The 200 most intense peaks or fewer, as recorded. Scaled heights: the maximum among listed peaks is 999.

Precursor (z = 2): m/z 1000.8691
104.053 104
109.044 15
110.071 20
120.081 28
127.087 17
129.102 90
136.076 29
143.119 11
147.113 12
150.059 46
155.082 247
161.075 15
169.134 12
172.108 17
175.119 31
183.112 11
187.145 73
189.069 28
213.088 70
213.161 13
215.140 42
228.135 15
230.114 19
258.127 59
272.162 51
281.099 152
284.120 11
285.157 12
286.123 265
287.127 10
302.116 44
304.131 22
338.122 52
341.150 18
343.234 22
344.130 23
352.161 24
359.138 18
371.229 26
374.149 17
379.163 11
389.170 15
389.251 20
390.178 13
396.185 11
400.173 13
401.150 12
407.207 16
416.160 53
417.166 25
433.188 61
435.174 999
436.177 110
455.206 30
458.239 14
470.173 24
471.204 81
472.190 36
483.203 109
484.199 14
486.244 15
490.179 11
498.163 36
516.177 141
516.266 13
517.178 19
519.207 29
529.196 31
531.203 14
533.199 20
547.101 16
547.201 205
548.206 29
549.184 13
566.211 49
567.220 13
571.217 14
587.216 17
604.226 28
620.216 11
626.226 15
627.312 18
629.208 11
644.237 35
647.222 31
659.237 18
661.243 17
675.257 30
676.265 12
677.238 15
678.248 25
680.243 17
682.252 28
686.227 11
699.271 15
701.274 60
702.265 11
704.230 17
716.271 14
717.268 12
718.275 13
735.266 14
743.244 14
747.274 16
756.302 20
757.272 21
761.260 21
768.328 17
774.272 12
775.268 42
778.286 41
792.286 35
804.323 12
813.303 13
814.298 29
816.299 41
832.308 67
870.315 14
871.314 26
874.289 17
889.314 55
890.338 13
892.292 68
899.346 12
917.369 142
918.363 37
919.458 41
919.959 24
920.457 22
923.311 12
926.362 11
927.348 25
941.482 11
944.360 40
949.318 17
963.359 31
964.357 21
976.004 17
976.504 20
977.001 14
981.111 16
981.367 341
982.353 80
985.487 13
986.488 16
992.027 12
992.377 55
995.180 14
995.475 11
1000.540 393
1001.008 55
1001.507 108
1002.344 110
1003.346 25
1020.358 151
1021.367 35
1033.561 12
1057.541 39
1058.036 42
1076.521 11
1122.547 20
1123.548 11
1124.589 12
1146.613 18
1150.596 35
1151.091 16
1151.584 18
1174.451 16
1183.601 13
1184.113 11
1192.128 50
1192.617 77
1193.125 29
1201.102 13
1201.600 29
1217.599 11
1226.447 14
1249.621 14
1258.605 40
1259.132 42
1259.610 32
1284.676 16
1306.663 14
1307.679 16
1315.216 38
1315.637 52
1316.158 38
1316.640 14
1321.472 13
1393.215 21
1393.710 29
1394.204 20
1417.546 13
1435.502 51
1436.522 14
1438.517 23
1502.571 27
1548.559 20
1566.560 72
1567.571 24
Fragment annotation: 150.059 is y(1) +M; 281.099 is y(2) +M; 338.122 is y(3) +G; 435.174 is y(4) +P; 566.211 is y(5) +M; 680.243 is y(7) +GG; 981.367 is y(10) +PGM[Oxidation]; 1226.447 is y(13) +GGM; 341.150 is b(4); 472.190 is b(5) +M; 644.237 is b(7) +GD; 775.268 is b(8) +M; 832.308 is b(9) +G; 889.314 is b(10) +G; 1020.358 is b(11) +M; 1174.451 is b(13) +PG; 1321.472 is b(14) +M[Oxidation]; 1435.502 is b(16) +GG; 1566.560 is b(17) +M; 417.166 is y(4)-H2O; 917.369 is y(10)-CH4SO; 626.226 is b(7)-H2O; 757.272 is b(8)-H2O; 814.298 is b(9)-H2O; 871.314 is b(10)-H2O; 1548.559 is b(17)-H2O; 286.123 is internal-GMP; 302.116 is internal-PGM[Oxidation]; 344.130 is internal-PDM; 359.138 is internal-PGM[Oxidation]G; 401.150 is internal-PDMG; 416.160 is internal-PGM[Oxidation]GG; 516.177 is internal-PDMGD; 547.201 is internal-PGM[Oxidation]GGM; 647.222 is internal-PDMGDM; 104.053 is Imm-M; 287.127 is internal-GMP isotope; 436.177 is y(4) isotope; 517.178 is internal-PDMGD isotope; 548.206 is internal-PGM[Oxidation]GGM isotope; 1021.367 is b(11) isotope; 1567.571 is b(17) isotope
Putative peptide: GAPDMGDMGGMPGM[Oxidation]GGMPGMM - 0.95
Mods: oxidation on M14
Bonds covered: 14 of 20
Order not shown by the fragments: G1-D4, G6-D7, P12-G13

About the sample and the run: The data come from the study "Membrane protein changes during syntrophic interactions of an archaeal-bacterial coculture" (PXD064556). The study's record names Nitratidesulfovibrio vulgaris str. Hildenborough and Methanococcus maripaludis S2. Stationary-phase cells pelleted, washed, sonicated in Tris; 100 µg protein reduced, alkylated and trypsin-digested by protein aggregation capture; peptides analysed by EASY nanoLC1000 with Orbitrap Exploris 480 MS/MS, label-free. The sample: treatment: monoculture; material: whole cells; medium: CCMA medium, anaerobic, 37 °C; time: stationary phase. Cleaved with trypsin. Note that the data were acquired on Orbitrap Exploris 480 with HCD fragmentation.